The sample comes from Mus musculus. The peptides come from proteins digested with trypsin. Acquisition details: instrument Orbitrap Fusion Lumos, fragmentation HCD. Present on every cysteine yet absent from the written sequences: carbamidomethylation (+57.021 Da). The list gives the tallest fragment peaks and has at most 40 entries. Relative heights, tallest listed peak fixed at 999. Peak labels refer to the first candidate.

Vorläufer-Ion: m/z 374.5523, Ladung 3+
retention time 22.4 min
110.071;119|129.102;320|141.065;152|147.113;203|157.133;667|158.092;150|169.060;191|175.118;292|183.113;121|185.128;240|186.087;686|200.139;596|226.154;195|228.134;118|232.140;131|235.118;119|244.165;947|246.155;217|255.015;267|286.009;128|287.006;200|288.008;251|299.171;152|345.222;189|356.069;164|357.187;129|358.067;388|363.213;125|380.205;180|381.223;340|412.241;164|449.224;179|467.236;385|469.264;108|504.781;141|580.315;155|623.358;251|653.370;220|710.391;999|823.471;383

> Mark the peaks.
110.071 [imm(H)], 129.102 [y1-H2O], 147.113 [y1], 157.133 [a2], 158.092 [int(AN-CO)], 185.128 [b2], 186.087 [int(AN)], 200.139 [int(NL-CO)], 226.154 [y2-H2O], 228.134 [int(NL)], 235.118 [int(HP)], 244.165 [y2], 299.171 [b3], 363.213 [y3-H2O], 380.205 [int(K[+114.0429]H)], 381.223 [y3], 412.241 [y6++], 449.224 [int(SK[+114.0429]H-H2O)], 467.236 [int(SK[+114.0429]H)], 469.264 [y7++], 504.781 [y8++], 580.315 [int(LSK[+114.0429]H)], 623.358 [y4], 710.391 [y5], 823.471 [y6]

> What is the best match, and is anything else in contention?
LANLSK[+114.0429]HPK
Match confidence: 99%